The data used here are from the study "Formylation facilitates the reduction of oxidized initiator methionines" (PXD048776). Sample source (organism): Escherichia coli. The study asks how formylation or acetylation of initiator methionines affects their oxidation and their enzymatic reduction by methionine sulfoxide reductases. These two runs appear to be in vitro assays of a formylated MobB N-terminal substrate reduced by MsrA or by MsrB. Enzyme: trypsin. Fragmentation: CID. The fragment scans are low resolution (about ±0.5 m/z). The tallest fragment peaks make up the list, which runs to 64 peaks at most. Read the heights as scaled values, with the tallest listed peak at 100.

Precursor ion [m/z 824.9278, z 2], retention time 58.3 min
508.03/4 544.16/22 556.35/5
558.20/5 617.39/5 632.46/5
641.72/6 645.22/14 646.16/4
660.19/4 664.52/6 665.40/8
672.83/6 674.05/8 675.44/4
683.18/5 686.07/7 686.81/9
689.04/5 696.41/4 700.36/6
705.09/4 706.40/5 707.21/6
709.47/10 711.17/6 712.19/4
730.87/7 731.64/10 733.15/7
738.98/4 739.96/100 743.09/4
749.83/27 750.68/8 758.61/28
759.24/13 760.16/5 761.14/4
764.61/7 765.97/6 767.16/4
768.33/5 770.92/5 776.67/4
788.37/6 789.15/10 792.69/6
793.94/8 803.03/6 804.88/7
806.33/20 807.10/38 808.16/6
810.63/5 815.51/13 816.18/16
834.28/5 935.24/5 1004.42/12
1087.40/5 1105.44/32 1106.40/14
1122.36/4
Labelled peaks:
544.16	y5
645.22	y6
739.96	y14^2+
834.28	b8
1004.42	b10
1105.44	b11
709.47	b14^2+
1087.40	b11-H2O
806.33	a8
646.16	y6 isotope
1106.40	b11 isotope
Assignment: AVPVC(cam)GHLGLTPQSVN (confidence 99%)
Elemental formula: C71H117N21O22S
Calculated monoisotopic mass: 1647.8403 Da
Precursor mass error: +0.5 ppm
Backbone bonds with an ion: 5 of 15
From protein: 3-methyl-2-oxobutanoate hydroxymethyltransferase (panB, Q8X929)
Protein's organism: Escherichia coli
Cleavage: one end was not made by the enzyme